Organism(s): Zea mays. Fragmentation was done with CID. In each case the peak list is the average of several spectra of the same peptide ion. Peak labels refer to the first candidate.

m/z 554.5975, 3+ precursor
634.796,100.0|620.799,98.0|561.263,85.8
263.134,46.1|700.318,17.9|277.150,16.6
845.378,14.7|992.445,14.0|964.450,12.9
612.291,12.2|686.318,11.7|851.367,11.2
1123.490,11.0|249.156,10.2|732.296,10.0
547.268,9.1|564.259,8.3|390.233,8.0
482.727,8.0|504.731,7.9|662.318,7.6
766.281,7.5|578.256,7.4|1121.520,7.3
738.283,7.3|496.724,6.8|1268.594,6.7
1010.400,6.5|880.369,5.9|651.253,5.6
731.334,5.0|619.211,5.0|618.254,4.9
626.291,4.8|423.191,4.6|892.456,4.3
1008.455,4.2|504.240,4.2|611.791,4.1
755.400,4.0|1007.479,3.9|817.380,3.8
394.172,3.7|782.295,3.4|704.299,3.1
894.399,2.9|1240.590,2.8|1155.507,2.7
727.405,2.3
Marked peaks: 249.156 a2 | 263.134 y2 | 277.150 b2 | 390.233 b3 | 394.172 y3 | 504.240 b8++ | 561.263 b9++ | 626.291 b10-NH3++ | 634.796 b10++ | 700.318 b11++ | 727.405 a6 | 755.400 b6 | 892.456 b7 | 1007.479 b8 | 1121.520 b9 | 1240.590 a10 | 1268.594 b10
Putative peptide: LYILDHHDNFMPF
Probability: 0.99
Modifications: none
Elemental formula: C79H108N18O20S
Backbone bonds with an ion: 8 of 12